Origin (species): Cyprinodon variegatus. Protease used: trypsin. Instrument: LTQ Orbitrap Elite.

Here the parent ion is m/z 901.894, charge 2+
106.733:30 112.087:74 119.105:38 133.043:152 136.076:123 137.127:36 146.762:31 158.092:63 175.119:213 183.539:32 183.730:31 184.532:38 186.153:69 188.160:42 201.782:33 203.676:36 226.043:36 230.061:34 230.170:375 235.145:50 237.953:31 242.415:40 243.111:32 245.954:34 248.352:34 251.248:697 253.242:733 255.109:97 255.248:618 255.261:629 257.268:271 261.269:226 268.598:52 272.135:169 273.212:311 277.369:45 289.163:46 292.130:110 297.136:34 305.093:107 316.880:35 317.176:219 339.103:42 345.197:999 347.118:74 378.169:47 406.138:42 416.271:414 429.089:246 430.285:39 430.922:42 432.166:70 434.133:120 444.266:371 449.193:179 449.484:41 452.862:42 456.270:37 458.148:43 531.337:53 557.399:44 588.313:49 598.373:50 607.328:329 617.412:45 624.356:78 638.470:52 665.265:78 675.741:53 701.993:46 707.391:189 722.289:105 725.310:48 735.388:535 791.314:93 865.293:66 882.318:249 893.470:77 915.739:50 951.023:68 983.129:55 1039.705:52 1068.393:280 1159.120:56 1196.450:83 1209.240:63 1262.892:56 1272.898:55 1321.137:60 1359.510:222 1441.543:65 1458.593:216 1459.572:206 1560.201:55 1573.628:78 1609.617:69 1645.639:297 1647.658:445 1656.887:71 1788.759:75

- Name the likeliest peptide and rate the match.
  [+229.1629]-DVYQWC[+57.0215]GSEC[+57.0215]NR
Match confidence: secure, 99%

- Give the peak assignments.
  b1 345.197, b4 735.388, a2 416.271, cleaved tag 230.170, b2 444.266, b3 607.328, y8 1068.393, y7 882.318, y10 1359.510, y11 1458.593, y1 175.119, a4 707.391, y3 449.193, y2-NH3 272.135, immonium C(cam) 133.043, immonium Y 136.076, internal C[+57.0215]GSE 434.133, internal C[+57.0215]GS 305.093, y6 722.289, y9 1196.450, y5 665.265, immonium R-NH3 112.087, y3-NH3 432.166, y7-NH3 865.293, y1-NH3 158.092, y2 289.163

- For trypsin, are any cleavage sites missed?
  No, none.

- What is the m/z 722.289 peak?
  For m/z 722.289, the assignment is y6: the last 6 residues (GSECNR), charge 1+.

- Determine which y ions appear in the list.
  y1, y2, y3, y5, y6, y7, y8, y9, y10 and y11.

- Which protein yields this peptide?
  Scinderin like b (A0A3Q2DR80), residues 167 to 178.